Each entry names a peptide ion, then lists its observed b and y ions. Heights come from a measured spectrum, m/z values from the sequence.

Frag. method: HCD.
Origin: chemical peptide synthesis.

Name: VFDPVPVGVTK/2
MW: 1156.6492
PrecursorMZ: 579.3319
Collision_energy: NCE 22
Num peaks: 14
247.144 53 b2
362.171 69 b3
398.750 27 y8²⁺
404.250 2 y4
456.263 35 y9²⁺
459.224 3 b4
529.798 7 y10²⁺
558.292 9 b5
600.372 30 y6
699.440 4 y7
796.493 96 y8
910.503 3 b9
911.520 100 y9
1058.588 6 y10

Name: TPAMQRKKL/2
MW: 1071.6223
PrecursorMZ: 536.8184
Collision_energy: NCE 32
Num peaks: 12
199.108 16 b2
260.197 13 y2
270.145 11 b3
437.768 15 y7²⁺
471.271 39 b8²⁺
486.295 100 y8²⁺
544.393 6 y4
672.452 17 y5
803.492 33 y6
813.440 10 b7
874.529 58 y7
971.582 9 y8

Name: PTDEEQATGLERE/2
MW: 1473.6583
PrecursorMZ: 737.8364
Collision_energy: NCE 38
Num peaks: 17
148.060 9 y1
199.108 49 b2
304.162 44 y2
314.135 73 b3
433.204 18 y3
443.177 45 b4
546.288 10 y4
572.220 21 b5
603.310 55 y5
700.278 7 b6
704.357 76 y6
775.394 100 y7
903.453 95 y8
1032.496 65 y9
1161.538 51 y10
1276.565 71 y11
1377.613 64 y12

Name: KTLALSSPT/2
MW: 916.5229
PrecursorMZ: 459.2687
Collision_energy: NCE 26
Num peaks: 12
120.066 1 y1
217.118 100 y2
230.150 3 b2
304.150 12 y3
343.234 3 b3
391.182 3 y4
414.271 7 b4
504.266 2 y5
527.355 19 b5
575.304 1 y6
614.387 9 b6
701.419 49 b7

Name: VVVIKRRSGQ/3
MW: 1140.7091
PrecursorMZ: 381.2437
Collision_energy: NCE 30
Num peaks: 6
199.144 8 b2
366.217 6 y6²⁺
422.759 21 y7²⁺
447.231 2 y4
472.293 100 y8²⁺
521.828 41 y9²⁺

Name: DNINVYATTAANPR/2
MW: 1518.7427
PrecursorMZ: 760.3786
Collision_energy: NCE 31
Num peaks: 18
175.119 3 y1
230.077 67 b2
272.172 17 y2
343.161 21 b3
386.215 9 y3
457.204 20 b4
457.252 4 y4
528.289 14 y5
556.273 23 b5
629.337 15 y6
719.336 2 b6
730.384 30 y7
790.373 1 b7
801.421 50 y8
964.485 100 y9
1063.553 17 y10
1177.596 25 y11
1290.680 1 y12

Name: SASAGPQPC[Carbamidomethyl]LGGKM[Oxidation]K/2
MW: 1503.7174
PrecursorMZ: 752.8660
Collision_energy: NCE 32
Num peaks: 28
147.113 3 y1
159.076 12 b2
246.108 12 b3
294.148 8 y2
317.146 3 b4
374.167 8 b5
422.243 2 y3
453.730 5 y8²⁺
471.220 1 b6
479.265 5 y4
536.286 16 y5
566.286 24 y10²⁺
594.797 33 y11²⁺
599.278 6 b7
630.315 16 y12²⁺
649.370 6 y6
673.831 24 y13²⁺
696.331 1 b8
709.350 1 y14²⁺
809.401 4 y7
906.454 100 y8
969.446 1 b10
1034.512 1 y9
1131.565 25 y10
1188.586 22 y11
1211.584 1 b13
1259.624 3 y12
1346.656 4 y13

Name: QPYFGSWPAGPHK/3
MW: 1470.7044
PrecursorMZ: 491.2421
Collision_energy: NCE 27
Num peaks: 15
147.113 8 y1
303.672 46 y6²⁺
381.224 5 y3
396.711 6 y7²⁺
438.246 15 y4
468.738 22 y9²⁺
509.283 24 y5
542.272 16 y10²⁺
606.336 100 y6
623.804 9 y11²⁺
680.304 5 b6
792.415 4 y7
866.383 2 b7
879.447 2 y8
936.469 8 y9

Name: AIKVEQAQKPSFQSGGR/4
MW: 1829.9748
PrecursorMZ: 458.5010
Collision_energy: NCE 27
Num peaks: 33
175.119 3 y1
185.128 11 b2
188.601 5 y4²⁺
232.140 4 y2
252.630 2 y5²⁺
289.162 28 y3
313.223 2 b3
335.200 7 b6²⁺
370.719 2 b7²⁺
376.194 100 y4
412.292 6 b4
418.206 6 y8²⁺
482.254 8 y9²⁺
504.252 16 y5
541.334 10 b5
546.283 3 y10²⁺
549.625 30 y15³⁺
581.802 5 y11²⁺
587.320 7 y16³⁺
590.838 12 b11²⁺
645.831 1 y12²⁺
651.321 1 y6
664.372 11 b12²⁺
669.393 10 b6
710.352 4 y13²⁺
728.401 2 b13²⁺
738.353 2 y7
740.430 4 b7
759.887 4 y14²⁺
835.406 15 y8
868.489 6 b8
963.501 1 y9
996.584 2 b9